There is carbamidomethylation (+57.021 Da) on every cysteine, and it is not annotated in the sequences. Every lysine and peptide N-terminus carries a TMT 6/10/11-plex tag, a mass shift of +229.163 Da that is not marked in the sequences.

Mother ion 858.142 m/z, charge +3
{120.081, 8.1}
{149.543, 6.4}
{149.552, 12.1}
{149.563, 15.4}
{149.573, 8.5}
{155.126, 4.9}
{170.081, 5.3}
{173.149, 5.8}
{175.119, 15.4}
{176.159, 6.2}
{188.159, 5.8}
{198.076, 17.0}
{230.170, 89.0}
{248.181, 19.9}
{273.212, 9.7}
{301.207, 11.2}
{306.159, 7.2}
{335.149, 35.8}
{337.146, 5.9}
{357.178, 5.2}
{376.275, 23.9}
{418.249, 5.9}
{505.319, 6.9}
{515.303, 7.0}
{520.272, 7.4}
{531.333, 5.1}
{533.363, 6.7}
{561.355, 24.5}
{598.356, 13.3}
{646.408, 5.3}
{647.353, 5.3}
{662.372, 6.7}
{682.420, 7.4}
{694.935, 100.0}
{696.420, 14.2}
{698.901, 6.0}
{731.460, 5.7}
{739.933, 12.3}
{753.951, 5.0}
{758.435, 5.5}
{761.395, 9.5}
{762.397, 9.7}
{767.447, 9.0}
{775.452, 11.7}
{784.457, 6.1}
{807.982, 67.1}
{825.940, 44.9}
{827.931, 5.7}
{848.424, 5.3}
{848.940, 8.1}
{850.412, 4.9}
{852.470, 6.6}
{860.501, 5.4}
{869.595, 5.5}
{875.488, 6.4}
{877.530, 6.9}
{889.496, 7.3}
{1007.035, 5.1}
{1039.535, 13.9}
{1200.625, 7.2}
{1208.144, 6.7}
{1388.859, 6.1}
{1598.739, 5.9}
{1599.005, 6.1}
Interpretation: TSLMLNWTKPEHDGGAK (0.99)
Chemical formula: C106[13C]12H189N26[15N]3O32S | Monoisotopic mass: 2571.4088 Da | Intensity explained: 26% | Cleavages seen: 9 of 16 | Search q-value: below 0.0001 | Precursor neutral mass: 2571.404 Da
Ions assigned:
376.275: y1
561.355: y4
1039.535: y8
520.272: y8(2+)
698.901: y9(2+)
418.249: b2
531.333: b3
662.372: b4
775.452: b5
889.496: b6
767.447: b9(2+)
758.435: b9-H2O(2+)
852.470: prec-NH3(3+)
230.170: whole tag

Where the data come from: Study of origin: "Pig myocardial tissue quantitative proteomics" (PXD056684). The sample was sourced from Sus scrofa domesticus. Proteolysis: trypsin. Acquisition details: instrument Orbitrap Fusion, fragmentation HCD.